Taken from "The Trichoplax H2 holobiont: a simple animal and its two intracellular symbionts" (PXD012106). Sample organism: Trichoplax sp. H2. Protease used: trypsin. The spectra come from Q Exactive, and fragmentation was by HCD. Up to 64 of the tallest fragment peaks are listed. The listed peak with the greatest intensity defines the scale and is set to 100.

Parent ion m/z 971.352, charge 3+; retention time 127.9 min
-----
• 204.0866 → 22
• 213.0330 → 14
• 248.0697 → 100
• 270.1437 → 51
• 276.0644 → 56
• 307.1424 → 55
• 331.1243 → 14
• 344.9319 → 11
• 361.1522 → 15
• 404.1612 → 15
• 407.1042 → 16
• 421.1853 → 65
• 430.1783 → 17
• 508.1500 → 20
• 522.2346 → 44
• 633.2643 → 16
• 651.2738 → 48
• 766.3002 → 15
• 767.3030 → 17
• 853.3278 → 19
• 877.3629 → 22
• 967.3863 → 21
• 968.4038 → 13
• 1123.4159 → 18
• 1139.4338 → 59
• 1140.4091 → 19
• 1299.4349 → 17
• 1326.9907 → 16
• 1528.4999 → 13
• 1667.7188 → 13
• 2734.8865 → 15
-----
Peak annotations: y2 +C[Carbamidomethyl]K 307.1424, y3 +N 421.1853, y4 +T 522.2346, y5 +E 651.2738, y6 +D 766.3002, y7 +S 853.3278, y8 +N 967.3863, y10 +GD 1139.4338, y11 +C[Carbamidomethyl] 1299.4349, y13 +ND 1528.4999, b2 +SC[Carbamidomethyl] 248.0697, b3 +I 361.1522, b8 877.3629, y3-NH3 404.1612, y5-H2O 633.2643, b4-H2O 430.1783, internal C[Carbamidomethyl]D 276.0644, internal SDQ 331.1243, internal C[Carbamidomethyl]DM 407.1042, internal C[Carbamidomethyl]DMT 508.1500
Top candidate: SC[Carbamidomethyl]ISSDQVC[Carbamidomethyl]DMTNDC[Carbamidomethyl]GDNSDETNC[Carbamidomethyl]K
Match probability: 99%
Protein match: MAM domain-containing protein (TRIADDRAFT_59475, B3S5U1)
Protein positions: 2932-2956
Precursor neutral mass: 2911.034 Da